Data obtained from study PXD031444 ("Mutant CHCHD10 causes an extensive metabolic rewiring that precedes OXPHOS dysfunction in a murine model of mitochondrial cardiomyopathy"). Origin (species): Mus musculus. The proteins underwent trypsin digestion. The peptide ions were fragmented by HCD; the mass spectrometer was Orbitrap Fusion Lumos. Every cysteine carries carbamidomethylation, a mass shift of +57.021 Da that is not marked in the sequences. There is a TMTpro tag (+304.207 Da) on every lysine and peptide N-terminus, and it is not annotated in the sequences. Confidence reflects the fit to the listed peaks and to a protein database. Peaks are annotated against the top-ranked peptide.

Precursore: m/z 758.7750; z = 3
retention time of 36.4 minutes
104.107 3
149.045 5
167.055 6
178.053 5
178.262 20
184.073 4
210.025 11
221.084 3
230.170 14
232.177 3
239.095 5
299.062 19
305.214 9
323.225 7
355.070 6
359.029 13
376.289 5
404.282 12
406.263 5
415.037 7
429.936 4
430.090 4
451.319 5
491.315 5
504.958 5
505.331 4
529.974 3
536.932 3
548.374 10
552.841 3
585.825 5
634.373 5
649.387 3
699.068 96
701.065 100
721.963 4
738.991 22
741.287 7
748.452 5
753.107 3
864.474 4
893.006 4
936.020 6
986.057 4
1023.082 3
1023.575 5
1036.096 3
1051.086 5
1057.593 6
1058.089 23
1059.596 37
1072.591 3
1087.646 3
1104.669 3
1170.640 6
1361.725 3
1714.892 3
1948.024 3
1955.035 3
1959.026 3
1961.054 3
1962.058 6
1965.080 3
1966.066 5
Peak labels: y1 (451.32); y2 (548.37); y8 (1170.64); y8²⁺ (585.83); y15²⁺ (936.02); b1 (404.28); b2 (491.32); b4 (649.39); b5 (748.45); b8 (1104.67); b8²⁺ (552.84); b8-NH3 (1087.65); a1 (376.29); intact tag (305.21)
Peptide matches:
1) VSGTVISRPPGQENPK: 90%
Molecular formula: C87[13C]14H170N24[15N]4O30; Monoisotopic mass: 2273.2989 Da; Bond coverage: 7 of 15; Protein match: Aspartate--tRNA ligase, mitochondrial (Dars2, Q8BIP0); Protein's organism: Mus musculus; Order taken from the database: G3-T4, I6-R8, P9-N14